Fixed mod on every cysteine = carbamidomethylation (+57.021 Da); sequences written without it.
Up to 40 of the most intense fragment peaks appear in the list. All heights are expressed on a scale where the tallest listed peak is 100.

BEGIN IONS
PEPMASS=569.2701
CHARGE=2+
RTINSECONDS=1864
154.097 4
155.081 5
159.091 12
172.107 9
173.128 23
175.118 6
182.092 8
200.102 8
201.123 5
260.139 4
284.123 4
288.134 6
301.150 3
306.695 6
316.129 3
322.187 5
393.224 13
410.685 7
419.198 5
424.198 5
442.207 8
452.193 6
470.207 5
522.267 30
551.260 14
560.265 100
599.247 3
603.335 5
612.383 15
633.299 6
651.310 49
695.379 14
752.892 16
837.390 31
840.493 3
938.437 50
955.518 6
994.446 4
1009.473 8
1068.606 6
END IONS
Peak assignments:
159.091: immonium W
172.107: a2
175.118: y1
182.092: b2-H2O
200.102: b2
260.139: internal TW-CO
284.123: b3-NH3
288.134: internal TW
301.150: b3
316.129: internal WE
322.187: y2
393.224: y3
410.685: y6-NH3^2
419.198: y6^2
470.207: b4-NH3
522.267: y4
560.265: precursor-H2O^2
599.247: b5-NH3
633.299: y5-H2O
651.310: y5
837.390: y6
938.437: y7
1009.473: y8
Candidate peptides: {"QATWEEAFR": "confident, 99%"}
Calculated monoisotopic mass: 1136.5251 Da
Error: +0.5 ppm
Bond coverage: 8 of 8
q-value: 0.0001
Protein match: Putative formate dehydrogenase (FEAC_13830, A0A0D8FUU6)
Location: 328-336
Organism: Ferrimicrobium acidiphilum
Neutral mass: 1136.526 Da
Apparently also in the isolation window: TVDPSHLDEVPQIVR, 3+, precursor 568.97. Ions: b2 201.123, y5 612.383, y7 840.493, y8 955.518, b9 994.446, y9 1068.606

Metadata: This sample is of Ferrimicrobium acidiphilum DSM 19497 origin. Experimental condition: strain: DSM 19497; material: cells. Peptides were generated by digestion with trypsin. The peptide ions were fragmented by HCD; the mass spectrometer was Orbitrap Fusion.